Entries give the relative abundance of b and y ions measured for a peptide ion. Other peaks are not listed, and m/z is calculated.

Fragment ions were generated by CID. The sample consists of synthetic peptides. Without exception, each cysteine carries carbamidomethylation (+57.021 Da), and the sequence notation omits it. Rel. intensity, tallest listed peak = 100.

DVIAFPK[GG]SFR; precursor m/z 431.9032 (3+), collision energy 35
215.103 | 18 b2
326.182 | 2 y4^2+
328.187 | 5 b3
374.709 | 23 y5^2+
399.224 | 4 b4
409.219 | 4 y3
448.243 | 9 y6^2+
483.761 | 32 y7^2+
540.303 | 100 y8^2+
546.292 | 3 b5
748.410 | 2 y5

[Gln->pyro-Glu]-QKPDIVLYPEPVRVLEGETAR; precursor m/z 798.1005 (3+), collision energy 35
240.134 | 2 b2
347.204 | 3 y3
452.214 | 7 b4
515.786 | 2 y9^2+
519.287 | 1 b9^2+
533.268 | 6 y5
565.298 | 11 b5
613.846 | 23 y11^2+
662.310 | 1 y6
664.366 | 12 b6
678.367 | 3 y12^2+
726.894 | 90 y13^2+
759.919 | 1 b13^2+
775.394 | 1 y7
777.451 | 11 b7
808.426 | 56 y14^2+
809.454 | 14 b14^2+
864.968 | 100 y15^2+
865.996 | 20 b15^2+
874.463 | 1 y8
914.502 | 85 y16^2+
930.517 | 2 b16^2+
940.514 | 12 b8
971.044 | 29 y17^2+
1023.549 | 2 b18^2+
1028.557 | 7 y18^2+
1077.084 | 69 y19^2+
1166.609 | 3 b10

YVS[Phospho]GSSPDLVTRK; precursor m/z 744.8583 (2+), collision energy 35
263.139 | 3 b2
303.214 | 2 y2
366.224 | 3 y6^2+
404.262 | 7 y3
414.751 | 6 y7^2+
430.137 | 3 b3
458.267 | 7 y8^2+
487.159 | 3 b4
501.783 | 2 y9^2+
503.330 | 12 y4
574.191 | 5 b5
613.792 | 36 y11^2+
616.414 | 100 y5
661.223 | 3 b6
663.327 | 5 y12^2+
671.806 | 4 b12^2+
758.276 | 2 b7
828.494 | 33 y7
873.303 | 10 b8
915.526 | 3 y8
986.387 | 3 b9
1226.578 | 4 y11
1342.604 | 3 b12

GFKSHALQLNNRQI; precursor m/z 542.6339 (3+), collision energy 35
205.097 | 11 b2
208.634 | 3 y3^2+
260.160 | 21 y2
314.664 | 13 b6^2+
322.677 | 3 y5^2+
333.192 | 8 b3
371.206 | 37 b7^2+
379.219 | 18 y6^2+
416.262 | 5 y3
420.224 | 3 b4
435.235 | 71 b8^2+
443.249 | 58 y7^2+
491.777 | 84 b9^2+
499.791 | 71 y8^2+
530.305 | 26 y4
535.309 | 5 y9^2+
548.799 | 3 b10^2+
557.283 | 13 b5
603.839 | 5 y10^2+
605.820 | 11 b11^2+
628.320 | 26 b6
644.347 | 100 y5
647.355 | 37 y11^2+
683.871 | 18 b12^2+
711.402 | 55 y12^2+
741.404 | 32 b7
747.900 | 68 b13^2+
757.432 | 79 y6
869.463 | 13 b8
885.490 | 37 y7
982.547 | 5 b9

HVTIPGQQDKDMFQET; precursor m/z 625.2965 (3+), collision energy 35
237.135 | 6 b2
249.108 | 6 y2
338.182 | 1 b3
367.203 | 4 b7^2+
377.167 | 4 y3
431.233 | 3 b8^2+
451.266 | 17 b4
488.746 | 1 b9^2+
507.216 | 3 y8^2+
524.235 | 9 y4
548.319 | 6 b5
552.793 | 6 b10^2+
571.245 | 4 y9^2+
605.341 | 6 b6
610.307 | 9 b11^2+
655.276 | 3 y5
675.827 | 39 b12^2+
712.312 | 3 y12^2+
733.399 | 4 b7
749.361 | 51 b13^2+
768.854 | 3 y13^2+
770.303 | 3 y6
813.391 | 100 b14^2+
819.377 | 3 y14^2+
861.458 | 3 b8
868.912 | 9 y15^2+
877.912 | 78 b15^2+
976.485 | 1 b9
1013.424 | 1 y8

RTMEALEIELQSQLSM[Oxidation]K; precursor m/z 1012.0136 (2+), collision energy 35
294.148 | 2 y2
381.180 | 14 y3
494.264 | 12 y4
518.239 | 31 b4
537.268 | 12 b9^2+
540.274 | 4 y9^2+
589.276 | 11 b5
593.810 | 4 b10^2+
596.816 | 2 y10^2+
622.323 | 5 y5
657.840 | 3 b11^2+
661.337 | 3 y11^2+
701.356 | 4 b12^2+
702.360 | 33 b6
709.355 | 20 y6
753.398 | 5 y13^2+
765.385 | 9 b13^2+
817.919 | 2 y14^2+
821.927 | 10 b14^2+
831.403 | 49 b7
837.413 | 29 y7
865.443 | 8 b15^2+
883.439 | 5 y15^2+
933.963 | 6 y16^2+
938.961 | 6 b16^2+
944.487 | 91 b8
950.498 | 48 y8
1073.530 | 100 b9
1079.540 | 35 y9
1186.614 | 68 b10
1192.624 | 24 y10
1314.672 | 77 b11
1321.667 | 16 y11
1401.704 | 17 b12
1434.751 | 6 y12
1505.788 | 18 y13
1529.763 | 45 b13
1634.831 | 5 y14
1642.847 | 66 b14
1729.879 | 25 b15
1765.871 | 2 y15
1876.914 | 2 b16

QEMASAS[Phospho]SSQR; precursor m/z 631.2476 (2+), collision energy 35
258.108 | 6 b2
303.178 | 7 y2
358.142 | 2 y6^2+
389.149 | 15 b3
390.210 | 20 y3
401.658 | 6 y7^2+
437.177 | 11 y8^2+
460.186 | 17 b4
477.242 | 20 y4
502.697 | 48 y9^2+
547.218 | 31 b5
567.218 | 8 y10^2+
618.255 | 52 b6
644.240 | 49 y5
715.277 | 37 y6
785.254 | 8 b7
802.309 | 100 y7
873.346 | 49 y8
1004.387 | 28 y9
1087.376 | 5 b10

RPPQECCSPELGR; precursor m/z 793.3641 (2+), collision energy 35
254.161 | 11 b2
345.224 | 61 y3
464.692 | 1 b7^2+
474.267 | 3 y4
479.272 | 4 b4
489.710 | 3 y8^2+
508.208 | 5 b8^2+
554.232 | 5 y9^2+
556.734 | 3 b9^2+
571.320 | 21 y5
608.315 | 40 b5
618.261 | 4 y10^2+
621.255 | 14 b10^2+
658.352 | 19 y6
666.787 | 17 y11^2+
677.798 | 16 b11^2+
706.308 | 9 b12^2+
715.314 | 93 y12^2+
768.346 | 13 b6
818.383 | 7 y7
928.376 | 12 b7
978.413 | 54 y8
1015.408 | 46 b8
1107.456 | 5 y9
1112.461 | 3 b9
1235.514 | 4 y10
1241.504 | 100 b10
1332.567 | 63 y11
1354.588 | 15 b11
1411.609 | 24 b12
1429.620 | 42 y12

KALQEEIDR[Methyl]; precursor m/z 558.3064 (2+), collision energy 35
189.135 | 27 y1
200.139 | 6 b2
285.666 | 1 b5^2+
304.162 | 7 y2
313.223 | 9 b3
402.198 | 2 y6^2+
406.729 | 3 b7^2+
417.246 | 21 y3
441.282 | 3 b4
458.740 | 4 y7^2+
494.259 | 2 y8^2+
546.288 | 31 y4
570.325 | 5 b5
675.331 | 63 y5
699.367 | 9 b6
803.389 | 52 y6
812.451 | 6 b7
916.473 | 83 y7
927.478 | 51 b8
987.511 | 100 y8

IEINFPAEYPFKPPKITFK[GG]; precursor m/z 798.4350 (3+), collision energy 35
243.134 | 4 b2
261.156 | 1 y1
356.218 | 2 b3
470.261 | 2 b4
536.829 | 2 y8^2+
617.329 | 7 b5
658.890 | 1 y10^2+
740.422 | 5 y11^2+
840.461 | 2 y13^2+
888.988 | 100 y14^2+
944.556 | 4 y7
962.522 | 9 y15^2+
1019.543 | 18 y16^2+
1067.075 | 1 b18^2+
1076.085 | 60 y17^2+
1077.525 | 22 b9
1140.607 | 6 y18^2+

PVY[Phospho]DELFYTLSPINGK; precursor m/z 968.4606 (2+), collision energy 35
318.177 | 10 y3
431.261 | 4 y4
440.158 | 22 b3
496.774 | 5 y9^2+
528.314 | 81 y5
555.185 | 30 b4
570.308 | 2 y10^2+
615.346 | 87 y6
626.850 | 3 y11^2+
684.228 | 29 b5
691.372 | 3 y12^2+
728.430 | 30 y7
748.885 | 3 y13^2+
797.312 | 44 b6
829.478 | 100 y8
870.400 | 8 y14^2+
919.934 | 33 y15^2+
944.380 | 67 b7
992.541 | 80 y9
1107.443 | 64 b8
1139.609 | 68 y10
1208.491 | 20 b9
1252.694 | 31 y11
1321.575 | 13 b10
1381.736 | 19 y12
1408.607 | 25 b11
1496.763 | 7 y13
1505.660 | 2 b12
1618.744 | 5 b13
1732.787 | 5 b14
1739.793 | 6 y14
1789.808 | 4 b15

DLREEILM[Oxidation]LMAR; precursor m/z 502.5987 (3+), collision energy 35
175.119 | 18 y1
189.102 | 18 y3^2+
229.118 | 12 b2
245.644 | 12 y4^2+
246.156 | 19 y2
257.635 | 3 b4^2+
319.162 | 23 y5^2+
322.156 | 9 b5^2+
375.704 | 53 y6^2+
377.197 | 49 y3
378.698 | 21 b6^2+
385.219 | 14 b3
432.246 | 12 y7^2+
435.240 | 57 b7^2+
490.281 | 100 y4
496.767 | 9 y8^2+
508.758 | 23 b8^2+
514.262 | 6 b4
561.288 | 6 y9^2+
565.300 | 56 b9^2+
630.820 | 14 b10^2+
637.316 | 65 y5
639.339 | 24 y10^2+
643.305 | 16 b5
666.339 | 16 b11^2+
695.881 | 3 y11^2+
750.400 | 15 y6
756.389 | 51 b6
863.484 | 2 y7
869.473 | 15 b7
1016.508 | 6 b8
1129.592 | 1 b9